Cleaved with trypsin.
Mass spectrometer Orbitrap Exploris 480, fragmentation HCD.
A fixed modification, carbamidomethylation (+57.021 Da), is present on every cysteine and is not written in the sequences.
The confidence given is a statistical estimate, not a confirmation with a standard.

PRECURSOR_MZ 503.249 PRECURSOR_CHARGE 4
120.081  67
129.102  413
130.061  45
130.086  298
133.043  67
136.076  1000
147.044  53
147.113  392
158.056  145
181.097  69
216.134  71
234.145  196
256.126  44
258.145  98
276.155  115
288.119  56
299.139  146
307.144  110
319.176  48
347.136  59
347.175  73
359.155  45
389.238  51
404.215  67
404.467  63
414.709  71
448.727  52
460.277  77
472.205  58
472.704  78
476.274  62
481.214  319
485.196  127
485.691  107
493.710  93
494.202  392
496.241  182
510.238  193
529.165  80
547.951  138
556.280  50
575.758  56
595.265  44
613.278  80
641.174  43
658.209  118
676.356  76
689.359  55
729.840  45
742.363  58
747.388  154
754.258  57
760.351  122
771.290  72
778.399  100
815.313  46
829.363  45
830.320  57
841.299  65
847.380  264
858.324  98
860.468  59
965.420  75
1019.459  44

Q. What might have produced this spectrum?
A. YYQAERAHMLASEAIEK
Probability correct: 99%

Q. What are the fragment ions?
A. 147.113 [y1+], 276.155 [y2+], 389.238 [y3+], 460.277 [y4+], 676.356 [y6+], 747.388 [y7+], 860.468 [y8+], 778.399 [y14++], 510.238 [b8++], 575.758 [b9++], 129.102 [y1-H2O+], 130.086 [y1-NH3+], 258.145 [y2-H2O+], 556.280 [y10-NH3++], 299.139 [a2+], 288.119 [int. ASE], 359.155 [int. ASEA], 136.076 [immonium Y]

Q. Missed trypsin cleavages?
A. Yes; the enzyme missed 1, after R6.

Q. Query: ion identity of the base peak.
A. Ion immonium Y is the peak at m/z 136.076: the immonium ion of tyrosine.

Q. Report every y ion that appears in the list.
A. y1, y2, y3, y4, y6, y7, y8 and y14.